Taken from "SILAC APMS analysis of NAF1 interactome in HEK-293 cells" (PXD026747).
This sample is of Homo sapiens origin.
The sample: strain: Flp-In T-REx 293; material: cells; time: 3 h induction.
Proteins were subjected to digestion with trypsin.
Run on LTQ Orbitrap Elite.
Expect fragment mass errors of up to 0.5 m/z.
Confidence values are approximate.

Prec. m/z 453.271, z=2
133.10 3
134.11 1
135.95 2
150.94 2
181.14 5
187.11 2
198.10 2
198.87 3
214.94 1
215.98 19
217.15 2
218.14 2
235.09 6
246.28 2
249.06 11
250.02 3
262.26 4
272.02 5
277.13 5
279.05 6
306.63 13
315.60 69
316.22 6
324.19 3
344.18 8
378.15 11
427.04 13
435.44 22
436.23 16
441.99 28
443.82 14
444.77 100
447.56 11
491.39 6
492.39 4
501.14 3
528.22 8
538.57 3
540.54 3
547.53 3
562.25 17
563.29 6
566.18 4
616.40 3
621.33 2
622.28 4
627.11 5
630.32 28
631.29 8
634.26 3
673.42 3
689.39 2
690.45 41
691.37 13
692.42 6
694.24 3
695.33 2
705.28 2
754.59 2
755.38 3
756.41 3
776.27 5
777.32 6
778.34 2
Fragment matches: [(133.10, "y1-H2O"), (198.87, "b2-NH3"), (215.98, "b2"), (279.05, "y2"), (316.22, "a3"), (344.18, "b3"), (378.15, "y3"), (491.39, "y4"), (528.22, "b5"), (562.25, "y5"), (563.29, "y5 isotope"), (673.42, "y6-NH3"), (690.45, "y6"), (691.37, "y6 isotope"), (755.38, "b7")]
Potential peptides:
1. SQQALVQK(+4.03): 99%
Modified residues: a SILAC label on K8; Calculated monoisotopic mass: 904.5280 Da; Explained intensity: 25%; Backbone bonds with an ion: 6 of 7; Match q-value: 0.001; Source protein: ATP synthase peripheral stalk subunit b, mitochondrial (ATP5PB, P24539); Location: 155-162; Organism: Homo sapiens; Observed mass: 904.527 Da